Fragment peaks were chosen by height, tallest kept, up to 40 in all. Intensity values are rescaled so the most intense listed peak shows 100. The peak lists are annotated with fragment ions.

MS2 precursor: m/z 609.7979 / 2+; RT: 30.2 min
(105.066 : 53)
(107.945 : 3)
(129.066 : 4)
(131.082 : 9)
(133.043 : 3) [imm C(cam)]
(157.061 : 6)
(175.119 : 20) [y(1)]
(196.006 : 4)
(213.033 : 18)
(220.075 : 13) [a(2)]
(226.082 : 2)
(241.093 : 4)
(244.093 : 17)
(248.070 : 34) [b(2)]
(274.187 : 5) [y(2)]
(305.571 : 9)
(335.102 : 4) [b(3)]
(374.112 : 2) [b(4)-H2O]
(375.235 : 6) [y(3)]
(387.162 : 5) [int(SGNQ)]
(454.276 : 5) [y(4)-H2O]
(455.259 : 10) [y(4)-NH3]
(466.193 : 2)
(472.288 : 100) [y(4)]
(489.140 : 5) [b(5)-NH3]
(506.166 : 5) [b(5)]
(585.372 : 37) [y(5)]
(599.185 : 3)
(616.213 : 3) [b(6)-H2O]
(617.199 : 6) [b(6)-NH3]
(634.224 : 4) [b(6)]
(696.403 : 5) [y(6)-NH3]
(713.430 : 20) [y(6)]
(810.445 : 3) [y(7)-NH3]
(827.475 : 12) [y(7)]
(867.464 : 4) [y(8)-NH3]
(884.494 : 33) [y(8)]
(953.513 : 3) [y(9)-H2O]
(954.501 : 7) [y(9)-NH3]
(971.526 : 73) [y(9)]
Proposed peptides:
* SC(+57.02)SGNQLPTVR	high, 99%
Modifications: carbamidomethylation on C2 | Elemental formula: C48H83N17O18S | Precursor mass error: -0.8 ppm | Backbone bonds with an ion: 9 of 10 | From protein: Collagen alpha-3(VI) chain (Col6a3, E9PWQ3) | Taxon: Mus musculus | Peptide ends: one end was not made by the enzyme | Residues whose order the peaks leave open: S1-C2

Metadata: The analysed material came from Mus musculus. The sample: treatment: pulsed SILAC heavy lysine diet. The digestion used trypsin. Precursors were fragmented using HCD.